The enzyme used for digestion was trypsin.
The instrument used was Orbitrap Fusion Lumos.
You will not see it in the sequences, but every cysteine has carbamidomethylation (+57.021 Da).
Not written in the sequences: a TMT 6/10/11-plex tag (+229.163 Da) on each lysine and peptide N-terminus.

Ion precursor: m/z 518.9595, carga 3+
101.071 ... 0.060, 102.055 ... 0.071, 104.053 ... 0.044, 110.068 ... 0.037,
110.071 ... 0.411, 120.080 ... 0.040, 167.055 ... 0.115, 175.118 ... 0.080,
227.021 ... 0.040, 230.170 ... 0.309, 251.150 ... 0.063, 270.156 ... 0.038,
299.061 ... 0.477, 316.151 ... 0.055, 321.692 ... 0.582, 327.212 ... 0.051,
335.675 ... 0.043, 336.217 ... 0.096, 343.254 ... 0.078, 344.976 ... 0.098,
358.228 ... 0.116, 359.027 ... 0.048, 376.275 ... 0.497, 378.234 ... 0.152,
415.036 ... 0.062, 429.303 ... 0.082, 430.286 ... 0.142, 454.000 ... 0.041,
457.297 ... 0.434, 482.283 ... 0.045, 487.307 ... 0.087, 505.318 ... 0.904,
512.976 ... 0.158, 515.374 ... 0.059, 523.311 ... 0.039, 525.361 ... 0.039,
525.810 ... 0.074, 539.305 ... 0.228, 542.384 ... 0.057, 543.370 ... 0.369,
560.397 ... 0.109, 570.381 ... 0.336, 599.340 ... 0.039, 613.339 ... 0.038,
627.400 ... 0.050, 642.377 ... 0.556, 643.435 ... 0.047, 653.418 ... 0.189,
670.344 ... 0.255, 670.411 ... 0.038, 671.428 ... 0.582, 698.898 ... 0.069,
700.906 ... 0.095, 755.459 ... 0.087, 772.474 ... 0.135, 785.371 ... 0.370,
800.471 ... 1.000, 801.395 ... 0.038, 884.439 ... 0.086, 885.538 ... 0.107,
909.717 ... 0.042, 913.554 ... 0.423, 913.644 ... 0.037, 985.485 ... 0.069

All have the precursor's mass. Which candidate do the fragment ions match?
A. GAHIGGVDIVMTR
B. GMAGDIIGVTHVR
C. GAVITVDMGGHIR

GAVITVDMGGHIR, listed as C.

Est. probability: 99%
Fragment annotation: 104.05 M immonium; 110.07 H immonium; 175.12 y1; 230.17 cleaved tag; 270.16 y5++; 316.15 int. TVD; 335.68 y6++; 358.23 b2; 429.30 a3; 457.30 b3; 482.28 y4; 539.31 y5; 542.38 a4; 570.38 b4; 643.44 a5; 653.42 b5-H2O; 670.34 y6; 671.43 b5; 785.37 y7; 884.44 y8; 985.49 y9